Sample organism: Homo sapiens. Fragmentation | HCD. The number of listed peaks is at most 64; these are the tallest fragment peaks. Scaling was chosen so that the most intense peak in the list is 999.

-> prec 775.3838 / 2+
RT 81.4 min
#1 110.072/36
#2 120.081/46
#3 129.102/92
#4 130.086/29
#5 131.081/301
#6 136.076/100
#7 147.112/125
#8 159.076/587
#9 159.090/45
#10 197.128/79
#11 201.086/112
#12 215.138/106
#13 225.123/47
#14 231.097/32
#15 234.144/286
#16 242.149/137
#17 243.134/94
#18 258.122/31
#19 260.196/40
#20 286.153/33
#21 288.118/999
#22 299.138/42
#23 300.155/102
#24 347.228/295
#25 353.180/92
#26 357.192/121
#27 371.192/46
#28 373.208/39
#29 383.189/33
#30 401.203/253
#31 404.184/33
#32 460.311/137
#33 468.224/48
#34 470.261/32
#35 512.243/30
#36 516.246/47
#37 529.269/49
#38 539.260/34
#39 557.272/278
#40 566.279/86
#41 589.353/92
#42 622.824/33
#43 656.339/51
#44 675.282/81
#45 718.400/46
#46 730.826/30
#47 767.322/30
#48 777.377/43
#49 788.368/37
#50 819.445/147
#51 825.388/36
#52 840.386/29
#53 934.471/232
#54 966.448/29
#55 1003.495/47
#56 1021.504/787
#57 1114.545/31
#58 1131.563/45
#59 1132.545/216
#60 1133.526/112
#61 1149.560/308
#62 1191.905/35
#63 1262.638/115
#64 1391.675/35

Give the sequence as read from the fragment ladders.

Taking the precursor at m/z 775.3838 with its charge of 2+, we get a neutral mass of 1548.753 Da.

y series, reading in from the C-terminus, initial value water plus a proton (19.018):
y1 147.112: +128.094 = K
y2 234.144: +87.032 = S
y3 347.228: +113.084 = L/I
y4 460.311: +113.083 = L/I
y5 589.353: +129.042 = E
y6 718.400: +129.047 = E
y7 819.445: +101.045 = T
y8 934.471: +115.026 = D
y9 1021.504: +87.033 = S
y10 1149.560: +128.056 = Q
y11 1262.638: +113.078 = L/I
y12 1391.675: +129.037 = E
Last y -> MH+ (whole peptide): 158.09 = possibly A + S, or G + T

Here is the b series, read from the N-terminus and starting from a proton (1.007):
b2 159.076: +158.069 = possibly A + S, or G + T
b3 288.118: +129.042 = E
b4 401.203: +113.085 = L/I

Partial sequence: [gap 158.069]ELQSDTEELLSK. L stands for leucine or isoleucine, which have the same mass.

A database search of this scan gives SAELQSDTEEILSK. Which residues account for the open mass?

158.069: SA, 158.069 by calculation
Total: 1548.752 Da calculated, 1548.753 Da from the precursor.

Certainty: 99%
Labelled peaks: 147.112 -> y(1); 234.144 -> y(2); 347.228 -> y(3); 460.311 -> y(4); 589.353 -> y(5); 718.400 -> y(6); 819.445 -> y(7); 934.471 -> y(8); 1021.504 -> y(9); 1149.560 -> y(10); 1262.638 -> y(11); 1391.675 -> y(12); 159.076 -> b(2); 288.118 -> b(3); 401.203 -> b(4); 129.102 -> y(1)-H2O; 130.086 -> y(1)-NH3; 1003.495 -> y(9)-H2O; 1132.545 -> y(10)-NH3; 566.279 -> y(10)-H2O^2; 622.824 -> y(11)-H2O^2; 383.189 -> b(4)-H2O; 131.081 -> a(2); 373.208 -> a(4); 201.086 -> int(AE); 215.138 -> int(EL-CO); 225.123 -> int(EL-H2O); 231.097 -> int(TE); 242.149 -> int(LQ); 243.134 -> int(EL); 353.180 -> int(ELQ-H2O); 371.192 -> int(ELQ)